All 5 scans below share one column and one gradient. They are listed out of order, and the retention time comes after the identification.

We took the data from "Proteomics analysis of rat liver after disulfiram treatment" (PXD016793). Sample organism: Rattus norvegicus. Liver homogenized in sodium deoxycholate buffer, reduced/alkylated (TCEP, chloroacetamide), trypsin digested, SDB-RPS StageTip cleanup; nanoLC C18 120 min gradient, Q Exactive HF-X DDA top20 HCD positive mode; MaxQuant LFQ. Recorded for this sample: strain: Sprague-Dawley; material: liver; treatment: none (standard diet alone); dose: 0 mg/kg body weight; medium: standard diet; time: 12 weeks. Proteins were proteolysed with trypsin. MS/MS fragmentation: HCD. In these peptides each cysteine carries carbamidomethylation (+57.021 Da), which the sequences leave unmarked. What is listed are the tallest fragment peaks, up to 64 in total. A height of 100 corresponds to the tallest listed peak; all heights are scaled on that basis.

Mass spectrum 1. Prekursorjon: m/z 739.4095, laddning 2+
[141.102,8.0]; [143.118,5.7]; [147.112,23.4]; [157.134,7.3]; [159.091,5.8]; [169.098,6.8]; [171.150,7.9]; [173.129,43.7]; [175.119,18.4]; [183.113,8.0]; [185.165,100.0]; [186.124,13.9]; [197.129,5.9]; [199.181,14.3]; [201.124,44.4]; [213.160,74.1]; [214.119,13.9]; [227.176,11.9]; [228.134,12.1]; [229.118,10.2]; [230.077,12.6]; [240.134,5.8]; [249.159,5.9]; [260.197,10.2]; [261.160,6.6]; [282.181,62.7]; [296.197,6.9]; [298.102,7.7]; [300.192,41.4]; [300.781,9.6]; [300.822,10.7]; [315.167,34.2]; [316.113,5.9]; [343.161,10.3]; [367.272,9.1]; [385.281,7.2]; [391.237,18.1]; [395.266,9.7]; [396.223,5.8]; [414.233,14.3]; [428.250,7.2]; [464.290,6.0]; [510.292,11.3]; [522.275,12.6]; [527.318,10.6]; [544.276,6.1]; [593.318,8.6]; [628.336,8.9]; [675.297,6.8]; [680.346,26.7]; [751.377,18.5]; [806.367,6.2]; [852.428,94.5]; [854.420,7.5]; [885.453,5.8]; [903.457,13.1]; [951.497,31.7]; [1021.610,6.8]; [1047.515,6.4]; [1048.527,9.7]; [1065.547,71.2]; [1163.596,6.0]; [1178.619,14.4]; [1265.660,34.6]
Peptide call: VLSINVTASAMMIK
Confidence: 99%
Alternatives: none close
Assignments:
[141.102,8.0] ?; [143.118,5.7] ?; [147.112,23.4] y1; [157.134,7.3] ?; [159.091,5.8] ?; [169.098,6.8] ?; [171.150,7.9] ?; [173.129,43.7] internal LS-CO; [175.119,18.4] ?; [183.113,8.0] internal LS-H2O; [185.165,100.0] a2; [186.124,13.9] internal NV-CO; [197.129,5.9] ?; [199.181,14.3] ?; [201.124,44.4] internal LS; [213.160,74.1] b2; [214.119,13.9] internal NV; [227.176,11.9] ?; [228.134,12.1] internal IN; [229.118,10.2] ?; [230.077,12.6] ?; [240.134,5.8] ?; [249.159,5.9] ?; [260.197,10.2] y2; [261.160,6.6] ?; [282.181,62.7] b3-H2O; [296.197,6.9] ?; [298.102,7.7] ?; [300.192,41.4] b3; [300.781,9.6] ?; [300.822,10.7] ?; [315.167,34.2] internal SIN; [316.113,5.9] ?; [343.161,10.3] ?; [367.272,9.1] ?; [385.281,7.2] ?; [391.237,18.1] y3; [395.266,9.7] b4-H2O; [396.223,5.8] ?; [414.233,14.3] internal SINV; [428.250,7.2] internal LSIN; [464.290,6.0] ?; [510.292,11.3] b5-NH3; [522.275,12.6] y4; [527.318,10.6] b5; [544.276,6.1] ?; [593.318,8.6] y5; [628.336,8.9] ?; [675.297,6.8] ?; [680.346,26.7] y6; [751.377,18.5] y7; [806.367,6.2] ?; [852.428,94.5] y8; [854.420,7.5] ?; [885.453,5.8] ?; [903.457,13.1] ?; [951.497,31.7] y9; [1021.610,6.8] ?; [1047.515,6.4] ?; [1048.527,9.7] y10-NH3; [1065.547,71.2] y10; [1163.596,6.0] ?; [1178.619,14.4] y11; [1265.660,34.6] y12
Eluted at 124.2 min

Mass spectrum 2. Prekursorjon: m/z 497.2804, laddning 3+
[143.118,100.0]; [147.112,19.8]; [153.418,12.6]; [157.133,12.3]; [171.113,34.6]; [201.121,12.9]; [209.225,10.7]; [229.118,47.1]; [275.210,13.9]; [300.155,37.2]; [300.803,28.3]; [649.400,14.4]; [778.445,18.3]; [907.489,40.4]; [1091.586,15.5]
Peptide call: AVLDAIEEFVQKK
Confidence: 99%
Alternatives: none close
Assignments:
[143.118,100.0] a2; [147.112,19.8] y1; [153.418,12.6] ?; [157.133,12.3] ?; [171.113,34.6] b2; [201.121,12.9] ?; [209.225,10.7] ?; [229.118,47.1] internal LD; [275.210,13.9] y2; [300.155,37.2] internal LDA; [300.803,28.3] ?; [649.400,14.4] y5; [778.445,18.3] y6; [907.489,40.4] y7; [1091.586,15.5] ?
Eluted at 128.1 min

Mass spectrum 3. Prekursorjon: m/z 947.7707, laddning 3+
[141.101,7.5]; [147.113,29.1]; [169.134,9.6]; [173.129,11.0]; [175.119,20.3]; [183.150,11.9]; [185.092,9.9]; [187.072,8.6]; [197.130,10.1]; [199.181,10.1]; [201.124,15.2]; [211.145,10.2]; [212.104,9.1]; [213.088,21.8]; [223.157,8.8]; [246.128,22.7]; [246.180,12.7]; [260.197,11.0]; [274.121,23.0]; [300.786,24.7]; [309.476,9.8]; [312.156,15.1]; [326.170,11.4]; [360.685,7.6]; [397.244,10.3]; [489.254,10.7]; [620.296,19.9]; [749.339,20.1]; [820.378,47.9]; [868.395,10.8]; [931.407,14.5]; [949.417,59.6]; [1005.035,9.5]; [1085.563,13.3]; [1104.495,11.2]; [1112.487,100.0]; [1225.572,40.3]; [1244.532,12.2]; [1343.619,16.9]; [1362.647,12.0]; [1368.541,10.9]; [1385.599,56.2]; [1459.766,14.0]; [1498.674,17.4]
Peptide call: VPDITECKEGDVICIYEAEMQWR
Confidence: 99%
Alternatives: none close
Assignments:
[141.101,7.5] ?; [147.113,29.1] ?; [169.134,9.6] a2; [173.129,11.0] ?; [175.119,20.3] y1; [183.150,11.9] ?; [185.092,9.9] internal PD-CO; [187.072,8.6] internal EG; [197.130,10.1] b2; [199.181,10.1] ?; [201.124,15.2] ?; [211.145,10.2] ?; [212.104,9.1] ?; [213.088,21.8] internal PD; [223.157,8.8] ?; [246.128,22.7] internal IC-CO; [246.180,12.7] ?; [260.197,11.0] ?; [274.121,23.0] internal IC; [300.786,24.7] ?; [309.476,9.8] ?; [312.156,15.1] b3; [326.170,11.4] internal PDI; [360.685,7.6] ?; [397.244,10.3] ?; [489.254,10.7] y3; [620.296,19.9] y4; [749.339,20.1] y5; [820.378,47.9] y6; [868.395,10.8] ?; [931.407,14.5] y7-H2O; [949.417,59.6] y7; [1005.035,9.5] ?; [1085.563,13.3] ?; [1104.495,11.2] ?; [1112.487,100.0] y8; [1225.572,40.3] y9; [1244.532,12.2] b11; [1343.619,16.9] b12; [1362.647,12.0] ?; [1368.541,10.9] ?; [1385.599,56.2] y10; [1459.766,14.0] ?; [1498.674,17.4] y11
Eluted at 131.4 min

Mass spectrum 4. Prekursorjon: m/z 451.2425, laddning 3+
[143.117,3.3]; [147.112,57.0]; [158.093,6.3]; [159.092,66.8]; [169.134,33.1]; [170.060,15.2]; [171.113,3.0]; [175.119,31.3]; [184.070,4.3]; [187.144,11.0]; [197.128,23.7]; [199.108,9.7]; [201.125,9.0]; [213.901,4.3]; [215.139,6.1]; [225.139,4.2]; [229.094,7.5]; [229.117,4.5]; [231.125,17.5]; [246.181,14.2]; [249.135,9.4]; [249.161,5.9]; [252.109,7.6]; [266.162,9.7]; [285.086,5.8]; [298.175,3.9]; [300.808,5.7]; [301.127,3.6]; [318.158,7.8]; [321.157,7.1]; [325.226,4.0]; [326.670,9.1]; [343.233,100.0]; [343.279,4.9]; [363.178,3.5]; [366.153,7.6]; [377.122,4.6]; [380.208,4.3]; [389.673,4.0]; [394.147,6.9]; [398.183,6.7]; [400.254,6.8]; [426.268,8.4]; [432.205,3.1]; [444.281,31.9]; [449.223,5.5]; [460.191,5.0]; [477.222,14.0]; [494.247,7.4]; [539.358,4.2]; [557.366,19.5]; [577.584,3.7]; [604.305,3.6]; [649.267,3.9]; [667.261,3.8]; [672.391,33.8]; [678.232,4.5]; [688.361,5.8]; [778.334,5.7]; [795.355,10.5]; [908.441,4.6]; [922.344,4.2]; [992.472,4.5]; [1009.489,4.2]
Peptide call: KHNNWDLTPVK
Confidence: 99%
Alternatives: none close
Assignments:
[143.117,3.3] ?; [147.112,57.0] y1; [158.093,6.3] ?; [159.092,66.8] immonium W; [169.134,33.1] internal PV-CO; [170.060,15.2] ?; [171.113,3.0] internal TP-CO; [175.119,31.3] ?; [184.070,4.3] ?; [187.144,11.0] internal LT-CO; [197.128,23.7] internal PV; [199.108,9.7] internal TP; [201.125,9.0] internal DL-CO; [213.901,4.3] ?; [215.139,6.1] internal LT; [225.139,4.2] ?; [229.094,7.5] internal NN; [229.117,4.5] internal DL; [231.125,17.5] ?; [246.181,14.2] y2; [249.135,9.4] b2-NH3; [249.161,5.9] ?; [252.109,7.6] internal HN; [266.162,9.7] b2; [285.086,5.8] ?; [298.175,3.9] internal TPV; [300.808,5.7] ?; [301.127,3.6] ?; [318.158,7.8] ?; [321.157,7.1] ?; [325.226,4.0] y3-H2O; [326.670,9.1] ?; [343.233,100.0] y3; [343.279,4.9] ?; [363.178,3.5] b3-NH3; [366.153,7.6] internal HNN; [377.122,4.6] ?; [380.208,4.3] b3; [389.673,4.0] b6-NH3++; [394.147,6.9] ?; [398.183,6.7] b6++; [400.254,6.8] ?; [426.268,8.4] y4-H2O; [432.205,3.1] ?; [444.281,31.9] y4; [449.223,5.5] ?; [460.191,5.0] ?; [477.222,14.0] b4-NH3; [494.247,7.4] b4; [539.358,4.2] y5-H2O; [557.366,19.5] y5; [577.584,3.7] ?; [604.305,3.6] ?; [649.267,3.9] ?; [667.261,3.8] ?; [672.391,33.8] y6; [678.232,4.5] ?; [688.361,5.8] ?; [778.334,5.7] b6-NH3; [795.355,10.5] b6; [908.441,4.6] b7; [922.344,4.2] ?; [992.472,4.5] b8-NH3; [1009.489,4.2] b8
Eluted at 55.5 min

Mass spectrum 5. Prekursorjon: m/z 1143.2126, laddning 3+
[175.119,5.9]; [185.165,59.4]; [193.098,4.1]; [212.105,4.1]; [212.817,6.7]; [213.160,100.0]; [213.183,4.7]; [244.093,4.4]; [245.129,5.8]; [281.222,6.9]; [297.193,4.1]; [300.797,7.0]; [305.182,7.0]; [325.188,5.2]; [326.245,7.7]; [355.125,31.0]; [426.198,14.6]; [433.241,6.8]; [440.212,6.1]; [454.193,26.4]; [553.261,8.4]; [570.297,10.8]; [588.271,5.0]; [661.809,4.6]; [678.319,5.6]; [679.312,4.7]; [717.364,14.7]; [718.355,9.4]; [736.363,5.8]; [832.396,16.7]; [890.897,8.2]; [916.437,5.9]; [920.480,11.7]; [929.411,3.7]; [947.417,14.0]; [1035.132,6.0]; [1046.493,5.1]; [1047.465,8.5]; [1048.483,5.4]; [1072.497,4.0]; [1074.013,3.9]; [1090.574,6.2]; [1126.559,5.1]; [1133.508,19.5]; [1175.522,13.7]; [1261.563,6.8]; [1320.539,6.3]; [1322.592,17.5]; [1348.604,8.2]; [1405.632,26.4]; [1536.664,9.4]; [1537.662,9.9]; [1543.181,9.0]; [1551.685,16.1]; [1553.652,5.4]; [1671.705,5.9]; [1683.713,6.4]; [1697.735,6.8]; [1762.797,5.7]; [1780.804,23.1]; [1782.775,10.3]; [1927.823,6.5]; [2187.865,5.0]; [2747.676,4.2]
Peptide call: LVLPGGIDTHTHMQFPFMGSQSVDDFHQGTK
Confidence: 99%
Alternatives: none close
Assignments:
[175.119,5.9] ?; [185.165,59.4] a2; [193.098,4.1] ?; [212.105,4.1] ?; [212.817,6.7] ?; [213.160,100.0] b2; [213.183,4.7] ?; [244.093,4.4] ?; [245.129,5.8] internal FP; [281.222,6.9] ?; [297.193,4.1] ?; [300.797,7.0] ?; [305.182,7.0] y3; [325.188,5.2] internal LPGG; [326.245,7.7] b3; [355.125,31.0] ?; [426.198,14.6] ?; [433.241,6.8] y4; [440.212,6.1] internal PGGID; [454.193,26.4] ?; [553.261,8.4] ?; [570.297,10.8] y5; [588.271,5.0] ?; [661.809,4.6] ?; [678.319,5.6] ?; [679.312,4.7] ?; [717.364,14.7] y6; [718.355,9.4] ?; [736.363,5.8] ?; [832.396,16.7] y7; [890.897,8.2] y16++; [916.437,5.9] ?; [920.480,11.7] ?; [929.411,3.7] y8-H2O; [947.417,14.0] y8; [1035.132,6.0] ?; [1046.493,5.1] y9; [1047.465,8.5] ?; [1048.483,5.4] ?; [1072.497,4.0] y29+++; [1074.013,3.9] ?; [1090.574,6.2] ?; [1126.559,5.1] ?; [1133.508,19.5] y10; [1175.522,13.7] ?; [1261.563,6.8] y11; [1320.539,6.3] ?; [1322.592,17.5] ?; [1348.604,8.2] y12; [1405.632,26.4] y13; [1536.664,9.4] y14; [1537.662,9.9] y14 13C; [1543.181,9.0] y28-NH3++; [1551.685,16.1] y28++; [1553.652,5.4] ?; [1671.705,5.9] ?; [1683.713,6.4] y15; [1697.735,6.8] ?; [1762.797,5.7] y16-H2O; [1780.804,23.1] y16; [1782.775,10.3] ?; [1927.823,6.5] ?; [2187.865,5.0] ?; [2747.676,4.2] ?
Eluted at 127.8 min